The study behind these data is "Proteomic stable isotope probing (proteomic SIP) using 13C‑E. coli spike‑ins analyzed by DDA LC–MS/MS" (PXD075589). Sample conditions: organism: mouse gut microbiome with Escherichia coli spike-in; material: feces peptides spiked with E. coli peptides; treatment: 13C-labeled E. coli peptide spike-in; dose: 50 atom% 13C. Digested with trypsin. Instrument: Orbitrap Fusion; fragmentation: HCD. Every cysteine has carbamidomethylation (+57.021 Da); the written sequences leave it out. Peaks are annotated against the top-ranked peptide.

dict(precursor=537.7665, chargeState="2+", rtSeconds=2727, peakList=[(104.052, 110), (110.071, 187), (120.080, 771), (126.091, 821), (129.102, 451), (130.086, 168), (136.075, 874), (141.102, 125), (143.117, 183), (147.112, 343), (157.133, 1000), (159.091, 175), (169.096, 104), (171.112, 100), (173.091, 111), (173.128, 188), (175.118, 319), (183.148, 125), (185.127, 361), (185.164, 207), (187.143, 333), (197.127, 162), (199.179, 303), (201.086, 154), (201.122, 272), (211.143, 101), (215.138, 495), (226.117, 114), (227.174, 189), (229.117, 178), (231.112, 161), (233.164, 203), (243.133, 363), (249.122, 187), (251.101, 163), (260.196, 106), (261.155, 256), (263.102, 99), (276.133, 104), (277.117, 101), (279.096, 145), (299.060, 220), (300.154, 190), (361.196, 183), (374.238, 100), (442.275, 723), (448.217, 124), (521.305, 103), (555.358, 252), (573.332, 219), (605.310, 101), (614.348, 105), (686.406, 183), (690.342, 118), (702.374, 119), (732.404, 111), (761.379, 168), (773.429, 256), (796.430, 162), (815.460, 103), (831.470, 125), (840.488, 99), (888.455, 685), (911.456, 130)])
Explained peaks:
  136.075 immonium Y
  120.080 immonium F
  129.102 y1-H2O
  147.112 y1
  261.155 y2
  130.086 y1-NH3
  251.101 a2
  796.430 y6
  279.096 b2
  911.456 y7
  521.305 y4
  374.238 y3
Putative peptide: YDFQFINK
ID confidence: very strong, 99%
Mods: none
Theoretical neutral mass: 1073.5182 Da
Mass error: +0.2 ppm
Share of listed intensity explained: 24%
Residues the ladder does not order: F3-Q4